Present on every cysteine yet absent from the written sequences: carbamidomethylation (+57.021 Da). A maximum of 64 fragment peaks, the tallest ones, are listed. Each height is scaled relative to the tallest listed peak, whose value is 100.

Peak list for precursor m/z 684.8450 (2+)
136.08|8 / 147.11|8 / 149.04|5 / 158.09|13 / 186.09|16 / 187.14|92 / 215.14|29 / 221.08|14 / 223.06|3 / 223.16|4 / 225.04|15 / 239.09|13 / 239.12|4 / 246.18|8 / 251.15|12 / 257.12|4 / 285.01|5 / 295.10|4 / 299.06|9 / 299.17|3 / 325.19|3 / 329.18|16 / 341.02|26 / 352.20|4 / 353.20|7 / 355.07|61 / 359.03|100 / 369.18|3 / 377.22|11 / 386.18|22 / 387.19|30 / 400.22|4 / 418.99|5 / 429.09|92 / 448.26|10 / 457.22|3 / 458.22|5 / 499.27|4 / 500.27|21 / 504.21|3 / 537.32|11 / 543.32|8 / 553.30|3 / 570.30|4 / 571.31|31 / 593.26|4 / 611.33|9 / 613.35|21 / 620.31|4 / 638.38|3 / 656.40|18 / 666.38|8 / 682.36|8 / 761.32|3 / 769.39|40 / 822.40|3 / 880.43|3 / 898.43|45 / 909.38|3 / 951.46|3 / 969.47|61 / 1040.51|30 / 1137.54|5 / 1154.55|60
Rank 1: TLNAAESAYAMVK [confident]
PTMs: none | Chemical formula: C59H97N15O20S | Theoretical neutral mass: 1367.6755 Da | Error: -0.0 ppm | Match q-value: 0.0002
Peaks accounted for: {"136.08": "immonium Y", "147.11": "y1", "158.09": "internal-NA-CO", "186.09": "internal-NA", "187.14": "a2", "215.14": "b2", "246.18": "y2", "257.12": "internal-NAA", "299.17": "internal-LNA", "329.18": "b3", "377.22": "y3", "400.22": "b4", "448.26": "y4", "611.33": "y5", "682.36": "y6", "769.39": "y7", "880.43": "y8-H2O", "898.43": "y8", "951.46": "y9-H2O", "969.47": "y9", "1040.51": "y10", "1154.55": "y11"}

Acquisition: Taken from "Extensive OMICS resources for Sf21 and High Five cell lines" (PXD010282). Organisms in this study: Spodoptera frugiperda and Trichoplusia ni. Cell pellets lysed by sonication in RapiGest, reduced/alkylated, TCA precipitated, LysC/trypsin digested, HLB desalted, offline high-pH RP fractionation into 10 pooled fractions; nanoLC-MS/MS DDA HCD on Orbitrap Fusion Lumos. Sample details: strain: High Five; material: cells; extract: tryptic peptides, high pH reversed-phase prefractionated; method: MaxQuant Andromeda peak list, HCD FTMS. The protein sample was treated with trypsin for digestion. Charge deconvolution was applied to those fragments whose charge was readable.